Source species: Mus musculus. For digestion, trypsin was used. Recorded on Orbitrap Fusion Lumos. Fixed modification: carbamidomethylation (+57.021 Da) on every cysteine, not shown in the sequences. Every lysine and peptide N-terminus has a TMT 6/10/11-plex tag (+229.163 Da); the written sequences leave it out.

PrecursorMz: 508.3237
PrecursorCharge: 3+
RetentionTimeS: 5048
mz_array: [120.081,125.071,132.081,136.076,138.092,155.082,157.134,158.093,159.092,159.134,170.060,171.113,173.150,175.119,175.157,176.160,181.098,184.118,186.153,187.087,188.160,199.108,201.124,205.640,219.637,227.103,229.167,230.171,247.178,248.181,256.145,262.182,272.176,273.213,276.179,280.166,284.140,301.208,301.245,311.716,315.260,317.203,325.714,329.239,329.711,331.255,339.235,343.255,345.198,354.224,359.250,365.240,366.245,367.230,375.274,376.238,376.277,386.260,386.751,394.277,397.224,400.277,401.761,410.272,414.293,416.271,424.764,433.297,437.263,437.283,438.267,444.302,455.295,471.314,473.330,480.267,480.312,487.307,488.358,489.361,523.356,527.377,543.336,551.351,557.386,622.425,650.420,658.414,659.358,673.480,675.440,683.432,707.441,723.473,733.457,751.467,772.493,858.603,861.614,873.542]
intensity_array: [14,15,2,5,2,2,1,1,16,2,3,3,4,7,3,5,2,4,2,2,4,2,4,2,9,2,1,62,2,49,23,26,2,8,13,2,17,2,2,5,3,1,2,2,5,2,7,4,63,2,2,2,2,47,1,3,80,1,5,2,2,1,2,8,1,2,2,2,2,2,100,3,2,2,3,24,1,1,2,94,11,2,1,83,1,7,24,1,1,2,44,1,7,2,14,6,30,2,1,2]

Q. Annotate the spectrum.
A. imm W 159.09 | int(TP-CO) 171.11 | int(TP-H2O) 181.10 | b1^2+ 184.12 | int(TP) 199.11 | int(VT) 201.12 | b2^2+ 219.64 | tag ion 230.17 | int(PW-CO) 256.15 | b3^2+ 276.18 | int(PW) 284.14 | b4^2+ 325.71 | y3-NH3^2+ 329.71 | a1 339.24 | y1-NH3 359.25 | b1 367.23 | b5^2+ 376.24 | y1 376.28 | y4^2+ 386.75 | int(PWL) 397.22 | a2 410.27 | b6^2+ 424.76 | b2 438.27 | y2 489.36 | a3 523.36 | b3 551.35 | a4 622.43 | b4 650.42 | y3-NH3 658.41 | y3 675.44 | a5 723.47 | b5-H2O 733.46 | b5 751.47 | y4 772.49 | y5 873.54

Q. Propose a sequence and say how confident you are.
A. HALVTPWLK
Confidence in the match: 0.99

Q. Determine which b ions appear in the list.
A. b1, b2, b3, b4, b5 and b6.

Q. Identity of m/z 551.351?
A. The m/z 551.351 peak is b3, meaning the first 3 residues (HAL), charge 1+.

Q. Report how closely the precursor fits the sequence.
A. Since the calculated m/z is 508.3218, the error works out to +3.6 ppm.

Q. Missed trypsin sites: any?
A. No missed sites.